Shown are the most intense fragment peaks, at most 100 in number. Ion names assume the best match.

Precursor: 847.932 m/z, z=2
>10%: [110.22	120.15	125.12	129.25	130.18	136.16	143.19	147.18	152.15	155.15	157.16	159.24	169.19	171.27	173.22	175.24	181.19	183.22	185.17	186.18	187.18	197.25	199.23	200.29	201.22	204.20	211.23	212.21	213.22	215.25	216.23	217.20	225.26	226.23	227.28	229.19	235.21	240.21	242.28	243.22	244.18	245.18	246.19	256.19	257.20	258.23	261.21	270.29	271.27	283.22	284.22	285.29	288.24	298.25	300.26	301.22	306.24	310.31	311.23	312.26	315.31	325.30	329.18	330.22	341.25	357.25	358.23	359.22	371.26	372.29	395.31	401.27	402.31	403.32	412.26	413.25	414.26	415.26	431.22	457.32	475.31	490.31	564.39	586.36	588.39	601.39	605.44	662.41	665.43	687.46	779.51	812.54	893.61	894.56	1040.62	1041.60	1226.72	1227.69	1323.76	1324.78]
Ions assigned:
imm(F): 120.15
imm(Y): 136.16
y1-H2O: 157.16
imm(W): 159.24
y1: 175.24
a2: 215.25
b2-H2O: 225.26
b2: 243.22
y2-H2O: 270.29
y2-NH3: 271.27
y2: 288.24
b3: 372.29
y3: 401.27
y4: 564.39
y10^2: 662.41
y5: 665.43
y6: 779.51
y7: 893.61
y7 iso1: 894.56
y8: 1040.62
y8 iso1: 1041.60
y9: 1226.72
y9 iso1: 1227.69
y10: 1323.76
y10 iso1: 1324.78
Match: EIEPWFNNTYILR [99%]
PTMs: none
Calculated monoisotopic mass: 1693.8464 Da
Matched intensity: 36%
Cleavages seen: 11 of 12
From protein: Transcriptional regulatory protein YpdB (ypdB, P0AE40)
Position in protein: 208-220
Taxon: Escherichia coli
Precursor neutral mass: 1693.849 Da

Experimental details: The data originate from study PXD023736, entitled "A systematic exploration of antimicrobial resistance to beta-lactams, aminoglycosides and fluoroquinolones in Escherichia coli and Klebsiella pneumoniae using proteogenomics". The biological source of the sample is Escherichia coli. Conditions of this sample: material: cell pellet; medium: Mueller-Hinton II broth; time: overnight culture. Digest: trypsin. Which instrument and fragmentation? Orbitrap Fusion Lumos and HCD. The fragment scans are low resolution (about ±0.5 m/z).